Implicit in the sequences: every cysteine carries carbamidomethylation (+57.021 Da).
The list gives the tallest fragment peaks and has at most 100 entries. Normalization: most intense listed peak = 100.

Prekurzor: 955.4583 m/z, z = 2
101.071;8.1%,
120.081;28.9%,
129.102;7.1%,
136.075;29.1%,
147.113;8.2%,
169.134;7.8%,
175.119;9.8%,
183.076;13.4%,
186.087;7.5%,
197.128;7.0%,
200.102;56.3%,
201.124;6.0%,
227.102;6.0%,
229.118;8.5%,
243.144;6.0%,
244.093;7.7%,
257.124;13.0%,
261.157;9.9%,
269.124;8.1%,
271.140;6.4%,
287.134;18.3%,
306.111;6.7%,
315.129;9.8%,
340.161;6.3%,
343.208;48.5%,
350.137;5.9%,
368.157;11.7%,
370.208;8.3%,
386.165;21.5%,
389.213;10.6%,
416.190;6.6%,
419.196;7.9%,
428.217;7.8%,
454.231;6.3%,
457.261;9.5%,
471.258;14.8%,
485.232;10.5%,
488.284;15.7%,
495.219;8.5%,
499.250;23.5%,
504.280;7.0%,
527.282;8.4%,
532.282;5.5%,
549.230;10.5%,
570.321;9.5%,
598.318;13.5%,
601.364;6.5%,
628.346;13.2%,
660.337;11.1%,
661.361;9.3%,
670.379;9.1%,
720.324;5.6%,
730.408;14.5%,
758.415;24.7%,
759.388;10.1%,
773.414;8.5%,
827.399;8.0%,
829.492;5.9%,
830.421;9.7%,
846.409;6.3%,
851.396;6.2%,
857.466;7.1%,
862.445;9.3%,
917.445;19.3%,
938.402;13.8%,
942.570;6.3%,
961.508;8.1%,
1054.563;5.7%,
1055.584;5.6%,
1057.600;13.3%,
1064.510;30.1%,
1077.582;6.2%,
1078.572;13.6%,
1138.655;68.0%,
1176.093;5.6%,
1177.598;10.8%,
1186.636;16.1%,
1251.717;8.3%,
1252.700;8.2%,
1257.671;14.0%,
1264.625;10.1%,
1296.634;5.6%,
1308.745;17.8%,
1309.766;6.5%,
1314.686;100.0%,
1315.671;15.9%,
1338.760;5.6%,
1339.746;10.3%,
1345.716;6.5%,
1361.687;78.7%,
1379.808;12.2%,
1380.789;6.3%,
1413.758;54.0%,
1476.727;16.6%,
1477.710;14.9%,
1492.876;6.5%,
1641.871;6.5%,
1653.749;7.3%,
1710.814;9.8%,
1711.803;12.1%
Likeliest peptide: AQSFDPSLFSAMGIDPAR [0.99]
Mods: none; Calculated monoisotopic mass: 1908.9040 Da; Intensity explained: 32%; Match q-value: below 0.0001; Neutral mass: 1908.902 Da
Ion assignments:
- 101.071: imm(Q)
- 120.081: imm(F)
- 175.119: y(1)
- 183.076: b(2)-17
- 200.102: b(2)
- 269.124: b(3)-18
- 287.134: b(3)
- 343.208: y(3)
- 350.137: SFD internal
- 416.190: b(4)-18
- 549.230: b(5)
- 628.346: y(6)
- 759.388: y(7)
- 830.421: y(8)
- 846.409: b(8)
- 917.445: y(9)
- 1064.510: y(10)
- 1177.598: y(11)
- 1264.625: y(12)
- 1361.687: y(13)
- 1476.727: y(14)
- 1710.814: y(16)
- 1711.803: y(16) 13C

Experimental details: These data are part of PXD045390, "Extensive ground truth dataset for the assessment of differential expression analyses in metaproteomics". The proteins underwent trypsin digestion. Note that the data were acquired on Orbitrap Exploris 480 with HCD fragmentation.